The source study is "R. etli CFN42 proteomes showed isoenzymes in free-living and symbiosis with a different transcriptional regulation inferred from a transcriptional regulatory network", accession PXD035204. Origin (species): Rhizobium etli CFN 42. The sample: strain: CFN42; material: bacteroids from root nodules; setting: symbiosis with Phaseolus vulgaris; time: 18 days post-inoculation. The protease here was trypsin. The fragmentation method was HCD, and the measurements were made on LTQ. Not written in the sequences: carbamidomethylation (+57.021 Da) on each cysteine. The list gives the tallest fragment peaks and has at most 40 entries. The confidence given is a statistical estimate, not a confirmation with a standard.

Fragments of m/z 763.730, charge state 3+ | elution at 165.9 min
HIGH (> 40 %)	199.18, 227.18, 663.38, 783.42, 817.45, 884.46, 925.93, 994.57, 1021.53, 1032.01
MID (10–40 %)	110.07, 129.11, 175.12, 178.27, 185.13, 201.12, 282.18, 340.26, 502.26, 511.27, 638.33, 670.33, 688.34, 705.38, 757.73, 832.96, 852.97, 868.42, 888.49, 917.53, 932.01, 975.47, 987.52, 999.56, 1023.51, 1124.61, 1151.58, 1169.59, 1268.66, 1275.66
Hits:
- ILLVDHEDSFVHTLANYFR, 99%
Modifications: none
Molecular formula: C106H157N27O30
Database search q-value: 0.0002
Protein match: Anthranilate synthase (trpE, Q2K5P4)
Residues: 531-549
Species: Rhizobium etli
Observed mass: 2288.168 Da
Assigned peaks: immonium H (110.07), y1 (175.12), internal-LA (185.13), a2 (199.18), b2 (227.18), b3 (340.26), y8-H2O^2+ (502.26), y8^2+ (511.27), y5 (670.33), y17^3+ (688.34), prec-H2O^3+ (757.73), y6 (783.42), y14^2+ (868.42), y7 (884.46), y15^2+ (925.93), y16^2+ (975.47), y8 (1021.53), y17^2+ (1032.01), b10-H2O (1151.58), b10 (1169.59), b11 (1268.66)